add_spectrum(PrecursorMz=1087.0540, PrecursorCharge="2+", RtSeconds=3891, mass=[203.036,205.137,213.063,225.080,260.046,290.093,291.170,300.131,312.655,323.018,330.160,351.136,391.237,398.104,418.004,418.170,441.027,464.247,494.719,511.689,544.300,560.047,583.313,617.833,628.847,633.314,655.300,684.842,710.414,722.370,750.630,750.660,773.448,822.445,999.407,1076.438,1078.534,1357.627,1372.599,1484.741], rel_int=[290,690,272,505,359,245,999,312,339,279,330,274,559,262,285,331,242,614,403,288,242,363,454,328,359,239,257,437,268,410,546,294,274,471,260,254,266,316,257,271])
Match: LLEASHAFEVSDSGNLIVSGK (confidence 0.60); another sequence or form (confidence 0.40)
Identified fragments:
y3 +SGK: 291.170
b7: 722.370
precursor-NH3++: 1078.534

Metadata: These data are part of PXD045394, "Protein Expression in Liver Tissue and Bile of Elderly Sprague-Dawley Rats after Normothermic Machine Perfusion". The biological material was derived from Rattus norvegicus. Experimental condition: strain: Sprague-Dawley; material: liver tissue. Protein digestion was performed with trypsin. Note that the instrument was impact II.